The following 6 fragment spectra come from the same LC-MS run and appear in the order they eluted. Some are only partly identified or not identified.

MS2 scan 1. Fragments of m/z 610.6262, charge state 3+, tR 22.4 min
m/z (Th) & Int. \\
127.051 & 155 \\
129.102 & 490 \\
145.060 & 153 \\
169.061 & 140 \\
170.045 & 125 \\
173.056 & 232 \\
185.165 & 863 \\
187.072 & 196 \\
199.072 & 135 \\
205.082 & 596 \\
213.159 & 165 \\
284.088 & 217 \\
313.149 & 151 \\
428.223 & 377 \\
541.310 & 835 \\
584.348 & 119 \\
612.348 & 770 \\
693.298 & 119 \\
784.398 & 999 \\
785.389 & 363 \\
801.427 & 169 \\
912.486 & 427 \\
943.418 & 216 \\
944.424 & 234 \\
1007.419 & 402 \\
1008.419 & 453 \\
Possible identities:
* RAEALAGDKPTNAGSEGDA [90%]
Fragment assignments: GS-H2O internal at 127.051, GS internal at 145.060, GD internal at 173.056, y2-H2O+ at 187.072, y2+ at 205.082, PTN internal at 313.149, b4+ at 428.223, b5+ at 541.310, a6+ at 584.348, b6+ at 612.348, b8+ at 784.398, b9+ at 912.486

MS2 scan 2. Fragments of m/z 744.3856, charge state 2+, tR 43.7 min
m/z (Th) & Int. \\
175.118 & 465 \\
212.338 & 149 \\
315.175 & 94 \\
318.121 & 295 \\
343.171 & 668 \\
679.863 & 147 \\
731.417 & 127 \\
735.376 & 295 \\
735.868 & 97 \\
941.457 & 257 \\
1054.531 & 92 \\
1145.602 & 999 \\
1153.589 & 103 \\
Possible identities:
* EGRPSTEAILVC(cam)R [90%]
Fragment assignments: y1+ at 175.118, a3+ at 315.175, y2-NH3+ at 318.121, b3+ at 343.171, y12++ at 679.863, y6+ at 731.417, prec-H2O++ at 735.376, prec-NH3++ at 735.868, b9+ at 941.457, b10+ at 1054.531, y10+ at 1145.602

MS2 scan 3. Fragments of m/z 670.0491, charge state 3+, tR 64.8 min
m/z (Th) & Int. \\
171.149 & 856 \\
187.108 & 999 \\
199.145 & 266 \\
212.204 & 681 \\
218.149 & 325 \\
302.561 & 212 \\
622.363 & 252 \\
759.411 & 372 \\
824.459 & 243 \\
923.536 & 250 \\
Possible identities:
* VVPPGTGIVHQVNIEHLAK [60%]
* other [40%]
Fragment assignments: a2+ at 171.149, b2+ at 199.145, y2+ at 218.149, y7+ at 824.459, y8+ at 923.536

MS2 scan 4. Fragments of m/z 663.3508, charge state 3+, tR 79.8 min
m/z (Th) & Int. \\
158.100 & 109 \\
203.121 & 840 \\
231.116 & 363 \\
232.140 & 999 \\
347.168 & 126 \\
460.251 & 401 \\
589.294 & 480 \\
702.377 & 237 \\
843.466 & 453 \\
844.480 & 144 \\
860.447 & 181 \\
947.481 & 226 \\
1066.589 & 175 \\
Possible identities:
* MVLKLEEPTSGTIEIDGR [99%]
Fragment assignments: a2+ at 203.121, b2+ at 231.116, y2+ at 232.140, y3+ at 347.168, y4+ at 460.251, y5+ at 589.294, y6+ at 702.377, b7+ at 843.466, y8+ at 860.447, y9+ at 947.481

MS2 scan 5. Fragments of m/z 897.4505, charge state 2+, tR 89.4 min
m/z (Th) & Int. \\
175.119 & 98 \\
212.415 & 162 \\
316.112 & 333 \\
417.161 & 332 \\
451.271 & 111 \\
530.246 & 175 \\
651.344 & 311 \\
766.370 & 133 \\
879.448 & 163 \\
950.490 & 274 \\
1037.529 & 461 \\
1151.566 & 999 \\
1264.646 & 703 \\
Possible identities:
* ITDEAINSAIDAEYLR [99%]
Fragment assignments: y1+ at 175.119, DEA internal at 316.112, TDEA internal at 417.161, y3+ at 451.271, b5+ at 530.246, y5+ at 651.344, y6+ at 766.370, y7+ at 879.448, y8+ at 950.490, y9+ at 1037.529, y10+ at 1151.566, y11+ at 1264.646

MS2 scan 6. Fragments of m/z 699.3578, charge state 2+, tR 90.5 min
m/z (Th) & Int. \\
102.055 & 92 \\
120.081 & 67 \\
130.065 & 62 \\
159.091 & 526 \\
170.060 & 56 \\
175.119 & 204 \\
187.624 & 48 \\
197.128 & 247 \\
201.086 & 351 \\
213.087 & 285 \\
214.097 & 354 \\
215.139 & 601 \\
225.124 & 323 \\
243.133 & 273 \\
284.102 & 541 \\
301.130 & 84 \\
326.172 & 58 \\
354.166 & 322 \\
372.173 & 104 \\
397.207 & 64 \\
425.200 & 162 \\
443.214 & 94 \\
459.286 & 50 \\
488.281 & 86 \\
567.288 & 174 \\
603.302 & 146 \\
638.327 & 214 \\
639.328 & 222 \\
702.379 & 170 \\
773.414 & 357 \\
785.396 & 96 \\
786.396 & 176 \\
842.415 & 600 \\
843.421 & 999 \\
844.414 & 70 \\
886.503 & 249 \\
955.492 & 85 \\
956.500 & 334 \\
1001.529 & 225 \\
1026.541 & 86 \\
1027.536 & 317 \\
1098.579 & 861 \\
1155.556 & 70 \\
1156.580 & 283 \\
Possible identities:
* EIEALGFAGSTFR [99%]
Fragment assignments: a1+ at 102.055, F immonium at 120.081, y1+ at 175.119, a2+ at 215.139, b2-H2O+ at 225.124, b2+ at 243.133, b3-H2O+ at 354.166, b3+ at 372.173, b4-H2O+ at 425.200, b4+ at 443.214, y5+ at 567.288, y6+ at 638.327, y7+ at 785.396, y8+ at 842.415, y9+ at 955.492, y10+ at 1026.541
Apparently also in the isolation window: WNPDIAVDLAER [z=2] - b2+ at 301.130, y4+ at 488.281, y6+ at 702.379, y7+ at 773.414, y8+ at 886.503, y9+ at 1001.529, y10+ at 1098.579

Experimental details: Material from Microbacterium sp. was analysed. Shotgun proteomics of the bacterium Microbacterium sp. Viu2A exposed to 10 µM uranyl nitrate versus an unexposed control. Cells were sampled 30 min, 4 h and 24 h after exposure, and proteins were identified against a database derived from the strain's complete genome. Recorded for this sample: strain: Viu2A. The proteins had been digested by trypsin. The spectra were recorded on Q Exactive HF.